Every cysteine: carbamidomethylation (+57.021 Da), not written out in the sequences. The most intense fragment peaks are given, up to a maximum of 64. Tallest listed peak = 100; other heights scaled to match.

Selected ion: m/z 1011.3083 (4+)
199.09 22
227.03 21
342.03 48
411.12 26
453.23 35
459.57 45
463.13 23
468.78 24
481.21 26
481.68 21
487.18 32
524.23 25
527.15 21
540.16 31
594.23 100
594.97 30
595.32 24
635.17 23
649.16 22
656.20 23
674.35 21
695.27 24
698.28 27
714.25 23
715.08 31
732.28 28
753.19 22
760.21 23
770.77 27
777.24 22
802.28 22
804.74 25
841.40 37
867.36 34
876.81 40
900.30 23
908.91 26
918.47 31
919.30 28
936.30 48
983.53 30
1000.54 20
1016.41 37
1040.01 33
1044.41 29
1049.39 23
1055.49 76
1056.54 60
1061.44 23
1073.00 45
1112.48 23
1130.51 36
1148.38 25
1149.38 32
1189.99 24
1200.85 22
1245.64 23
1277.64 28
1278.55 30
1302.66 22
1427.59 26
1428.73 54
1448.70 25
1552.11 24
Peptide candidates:
1) EHTILPSASLVPEDPTVLLTIAGM[+15.9949]LPFKPIFLGQQPR: 90%
Mods: oxidation on M24
Chemical formula: C187H301N45O52S
Theoretical neutral mass: 4041.2013 Da
Bonds covered: 12 of 36
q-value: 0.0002
Source protein: Alanine--tRNA ligase (alaS, Q10VG8)
Residues: 23-59
Labelled peaks: 594.23 is b5, 1055.49 is y9, 1056.54 is y9 iso1, 936.30 is b9, 1130.51 is b11-H2O, 1149.38 is b22²⁺, 918.47 is b9-H2O, 715.08 is y19³⁺, 1277.64 is y23²⁺, 698.28 is y6, 1427.59 is y12, 481.21 is b4, 1148.38 is b11, 468.78 is b9²⁺, 1049.39 is b10, 714.25 is y12²⁺, 760.21 is b7-H2O, 463.13 is b4-H2O, 1245.64 is b12

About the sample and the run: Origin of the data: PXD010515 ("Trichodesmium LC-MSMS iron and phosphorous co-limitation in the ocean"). Sample species: Trichodesmium erythraeum IMS101. The sample: strain: IMS101. The enzyme used for digestion was trypsin. Mass spectrometer: Orbitrap Fusion. The fragment scans are low resolution (about ±0.5 m/z).